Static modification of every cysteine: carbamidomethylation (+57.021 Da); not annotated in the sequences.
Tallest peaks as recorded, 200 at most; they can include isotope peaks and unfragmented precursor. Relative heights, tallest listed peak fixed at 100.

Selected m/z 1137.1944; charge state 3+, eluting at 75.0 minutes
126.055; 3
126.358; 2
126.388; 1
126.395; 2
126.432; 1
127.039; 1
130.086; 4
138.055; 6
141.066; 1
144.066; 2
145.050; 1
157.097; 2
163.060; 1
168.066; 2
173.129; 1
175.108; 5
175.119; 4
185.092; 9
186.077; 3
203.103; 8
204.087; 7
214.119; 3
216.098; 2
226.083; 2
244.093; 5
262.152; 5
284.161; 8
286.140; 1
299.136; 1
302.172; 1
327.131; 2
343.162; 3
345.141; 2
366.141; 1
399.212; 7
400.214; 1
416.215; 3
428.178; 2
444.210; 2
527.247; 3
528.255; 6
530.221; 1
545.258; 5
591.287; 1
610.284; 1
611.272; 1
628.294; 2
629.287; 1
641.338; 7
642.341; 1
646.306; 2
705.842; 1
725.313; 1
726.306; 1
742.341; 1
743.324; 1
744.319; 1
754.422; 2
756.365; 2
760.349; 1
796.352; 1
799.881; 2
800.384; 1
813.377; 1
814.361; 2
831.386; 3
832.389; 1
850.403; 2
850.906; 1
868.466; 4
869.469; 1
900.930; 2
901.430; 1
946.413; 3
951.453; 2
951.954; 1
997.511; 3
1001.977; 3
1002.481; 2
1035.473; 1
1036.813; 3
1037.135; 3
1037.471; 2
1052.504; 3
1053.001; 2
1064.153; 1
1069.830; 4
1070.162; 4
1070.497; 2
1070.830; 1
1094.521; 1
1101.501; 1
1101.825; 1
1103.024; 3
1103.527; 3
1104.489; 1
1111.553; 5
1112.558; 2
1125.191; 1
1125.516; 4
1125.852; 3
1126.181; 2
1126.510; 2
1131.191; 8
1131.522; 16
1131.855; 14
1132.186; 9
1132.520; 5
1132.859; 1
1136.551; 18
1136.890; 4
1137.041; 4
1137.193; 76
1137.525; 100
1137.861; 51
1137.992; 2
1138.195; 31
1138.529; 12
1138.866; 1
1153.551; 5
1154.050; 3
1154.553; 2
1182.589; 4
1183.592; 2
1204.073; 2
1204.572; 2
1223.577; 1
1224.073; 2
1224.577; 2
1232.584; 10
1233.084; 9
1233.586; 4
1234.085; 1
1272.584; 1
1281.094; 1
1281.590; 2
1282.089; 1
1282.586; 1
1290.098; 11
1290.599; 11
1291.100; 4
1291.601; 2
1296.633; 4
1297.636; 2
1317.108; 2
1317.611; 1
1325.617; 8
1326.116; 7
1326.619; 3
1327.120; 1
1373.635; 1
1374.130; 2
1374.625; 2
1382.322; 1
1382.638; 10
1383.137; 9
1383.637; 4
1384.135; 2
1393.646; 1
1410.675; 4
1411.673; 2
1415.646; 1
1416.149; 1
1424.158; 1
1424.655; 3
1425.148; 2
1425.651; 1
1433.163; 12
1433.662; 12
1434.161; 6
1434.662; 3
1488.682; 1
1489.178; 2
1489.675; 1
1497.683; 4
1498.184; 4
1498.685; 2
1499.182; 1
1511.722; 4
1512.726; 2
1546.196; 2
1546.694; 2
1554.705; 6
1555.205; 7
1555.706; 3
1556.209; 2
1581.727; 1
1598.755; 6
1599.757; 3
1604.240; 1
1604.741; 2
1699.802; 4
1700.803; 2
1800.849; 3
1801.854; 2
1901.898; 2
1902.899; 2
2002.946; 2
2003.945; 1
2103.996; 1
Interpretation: TTVNETNADGTTTTTTTTSTNNANENILEHSR
Reliability: 0.99
Molecular formula: C134H221N43O61 | Precursor mass error: +3.0 ppm | Backbone bonds with an ion: 30 of 31 | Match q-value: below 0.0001 | Observed mass: 3408.561 Da | Stretches of unproven order: none
Fragment matches:
175.11	a2
175.12	y1
185.09	b2-H2O
203.10	b2
214.12	int VN
216.10	int TN
226.08	int NE-H2O
244.09	int NE
262.15	y2
284.16	b3-H2O
302.17	b3
327.13	int NET-H2O
343.16	int VNE
345.14	int NET
399.21	y3
400.21	y3 13C
416.22	b4
444.21	int TVNE
527.25	b5-H2O
528.26	y4
545.26	b5
628.29	b6-H2O
641.34	y5
642.34	y5 13C
646.31	b6
705.84	y12²⁺
742.34	b7-H2O
743.32	b7-NH3
754.42	y6
756.37	y13²⁺
760.35	b7
799.88	y14²⁺
800.38	y14²⁺ 13C
813.38	b8-H2O
814.36	b8-NH3
831.39	b8
832.39	b8 13C
850.40	y15²⁺
850.91	y15²⁺ 13C
868.47	y7
869.47	y7 13C
900.93	y16²⁺
901.43	y16²⁺ 13C
946.41	b9
951.45	y17²⁺
951.95	y17²⁺ 13C
997.51	y8
1001.98	y18²⁺
1002.48	y18²⁺ 13C
1052.50	y19²⁺
1053.00	y19²⁺ 13C
1069.83	y30³⁺
1070.16	y30³⁺ 13C
1070.50	y30³⁺ 13C2
1070.83	y30³⁺ 13C3
1094.52	y9-NH3
1103.02	y20²⁺
1103.53	y20²⁺ 13C
1104.49	b11
1111.55	y9
1112.56	y9 13C
1131.19	precursor-H2O³⁺
1131.52	precursor-H2O³⁺ 13C
1131.86	precursor-H2O³⁺ 13C2
1132.19	precursor-H2O³⁺ 13C3
1137.19	precursor³⁺
1137.53	precursor³⁺ 13C
1137.86	precursor³⁺ 13C2
1138.20	precursor³⁺ 13C3
1153.55	y21²⁺
1154.05	y21²⁺ 13C
1154.55	y21²⁺ 13C2
1182.59	y10
1183.59	y10 13C
1204.07	y22²⁺
1204.57	y22²⁺ 13C
1223.58	y23-H2O²⁺
1224.07	y23-NH3²⁺
1224.58	y23-NH3²⁺ 13C
1232.58	y23²⁺
1233.08	y23²⁺ 13C
1233.59	y23²⁺ 13C2
1234.09	y23²⁺ 13C3
1281.09	y24-H2O²⁺
1281.59	y24-NH3²⁺
1282.09	y24-NH3²⁺ 13C
1282.59	y24-NH3²⁺ 13C2
1290.10	y24²⁺
1290.60	y24²⁺ 13C
1291.10	y24²⁺ 13C2
1291.60	y24²⁺ 13C3
1296.63	y11
1297.64	y11 13C
1317.11	y25-NH3²⁺
1317.61	y25-NH3²⁺ 13C
1325.62	y25²⁺
1326.12	y25²⁺ 13C
1326.62	y25²⁺ 13C2
1327.12	y25²⁺ 13C3
1373.64	y26-H2O²⁺
1374.13	y26-H2O²⁺ 13C
1374.63	y26-H2O²⁺ 13C2
1382.64	y26²⁺
1383.14	y26²⁺ 13C
1383.64	y26²⁺ 13C2
1384.14	y26²⁺ 13C3
1393.65	y12-NH3
1410.68	y12
1411.67	y12 13C
1424.16	y27-H2O²⁺
1424.66	y27-NH3²⁺
1425.15	y27-NH3²⁺ 13C
1425.65	y27-NH3²⁺ 13C2
1433.16	y27²⁺
1433.66	y27²⁺ 13C
1434.16	y27²⁺ 13C2
1434.66	y27²⁺ 13C3
1488.68	y28-H2O²⁺
1489.18	y28-H2O²⁺ 13C
1489.68	y28-H2O²⁺ 13C2
1497.68	y28²⁺
1498.18	y28²⁺ 13C
1498.69	y28²⁺ 13C2
1499.18	y28²⁺ 13C3
1511.72	y13
1512.73	y13 13C
1546.20	y29-NH3²⁺
1546.69	y29-NH3²⁺ 13C
1554.71	y29²⁺
1555.21	y29²⁺ 13C
1555.71	y29²⁺ 13C2
1556.21	y29²⁺ 13C3
1581.73	y14-NH3
1598.76	y14
1599.76	y14 13C
1604.24	y30²⁺
1604.74	y30²⁺ 13C
1699.80	y15
1700.80	y15 13C
1800.85	y16
1801.85	y16 13C
1901.90	y17
1902.90	y17 13C
2002.95	y18
2003.95	y18 13C
2104.00	y19

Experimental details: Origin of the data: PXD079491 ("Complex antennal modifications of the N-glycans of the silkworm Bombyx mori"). The sample was obtained from Bombyx mori. Sample details: extract: HILIC glycopeptide enrichment, trypsin in-solution digest. The proteins were cleaved with trypsin. Instrument = Q Exactive HF; fragmentation = HCD.